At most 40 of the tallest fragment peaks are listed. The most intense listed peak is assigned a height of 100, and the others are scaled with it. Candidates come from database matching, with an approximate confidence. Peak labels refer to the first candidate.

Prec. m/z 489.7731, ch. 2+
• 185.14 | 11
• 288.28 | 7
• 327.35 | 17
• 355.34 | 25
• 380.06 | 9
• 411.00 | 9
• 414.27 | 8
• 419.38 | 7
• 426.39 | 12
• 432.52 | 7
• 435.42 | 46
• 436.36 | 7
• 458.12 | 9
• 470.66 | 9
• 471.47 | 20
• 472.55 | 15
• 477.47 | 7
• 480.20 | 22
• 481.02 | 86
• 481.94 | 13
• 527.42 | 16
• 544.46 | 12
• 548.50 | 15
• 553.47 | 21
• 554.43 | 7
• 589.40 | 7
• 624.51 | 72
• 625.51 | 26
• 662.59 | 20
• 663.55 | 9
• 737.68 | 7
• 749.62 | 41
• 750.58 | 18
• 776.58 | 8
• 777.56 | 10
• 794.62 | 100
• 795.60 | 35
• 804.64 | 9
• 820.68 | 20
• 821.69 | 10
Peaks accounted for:
  288.28 y2
  435.42 y3
  548.50 y4
  662.59 y5
  749.62 y6
  820.68 y7
  411.00 y7^2+
  544.46 b6
  804.64 b8
  414.27 b5-17
  527.42 b6-17
  776.58 a8
  481.02 precursor-18^2+
  436.36 y3 isotope
  663.55 y5 isotope
  750.58 y6 isotope
  821.69 y7 isotope
Possible peptides:
  TGASNIFLR: 0.99
Modified residues: none
Calculated monoisotopic mass: 977.5294 Da
Mass error: +2.3 ppm
Intensity explained: 42%
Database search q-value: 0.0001
Protein: Dipeptidylpeptidase IV N-terminal domain-containing protein (SELMODRAFT_121622, D8SPD4)
Organism: Selaginella moellendorffii
Neutral mass: 977.532 Da
Residues the ladder does not order: T1-G2

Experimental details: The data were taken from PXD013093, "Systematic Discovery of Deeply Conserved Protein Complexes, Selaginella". Sample from Selaginella moellendorffii. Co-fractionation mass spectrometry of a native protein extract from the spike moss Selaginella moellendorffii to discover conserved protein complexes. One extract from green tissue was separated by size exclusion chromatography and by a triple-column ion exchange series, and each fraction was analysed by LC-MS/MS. Sample details: run type: fraction series; material: green tissue; extract: native protein extract, size exclusion chromatography; fraction: SEC fraction 20. Enzyme used for proteolysis: trypsin. Recorded on Orbitrap Fusion Lumos. Fragment m/z values are accurate only to about 0.5.